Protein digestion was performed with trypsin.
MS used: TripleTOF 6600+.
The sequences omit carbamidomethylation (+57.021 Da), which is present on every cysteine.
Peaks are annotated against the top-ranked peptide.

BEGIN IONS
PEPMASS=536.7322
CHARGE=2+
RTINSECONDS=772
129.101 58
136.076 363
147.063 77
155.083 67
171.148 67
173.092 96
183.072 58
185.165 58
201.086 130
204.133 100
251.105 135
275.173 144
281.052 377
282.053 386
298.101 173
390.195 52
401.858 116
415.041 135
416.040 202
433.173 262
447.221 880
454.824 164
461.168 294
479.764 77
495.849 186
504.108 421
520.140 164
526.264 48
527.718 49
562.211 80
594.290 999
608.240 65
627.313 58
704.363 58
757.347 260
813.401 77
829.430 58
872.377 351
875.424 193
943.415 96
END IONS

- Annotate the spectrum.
  * 204.133 = y2
* 275.173 = y3
* 390.195 = y4
* 447.221 = y5
* 594.290 = y6
* 757.347 = y7
* 872.377 = y8
* 943.415 = y9
* 201.086 = b2
* 129.101 = y1-H2O
* 298.101 = b3-H2O
* 461.168 = b4-H2O
* 608.240 = b5-H2O
* 173.092 = a2
* 527.718 = p-H2O++
* 136.076 = immonium Y

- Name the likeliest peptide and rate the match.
  1. EADYFGDAGK: high

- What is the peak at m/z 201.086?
  m/z 201.086 is due to b2, that is, the first 2 residues (EA), charge 1+.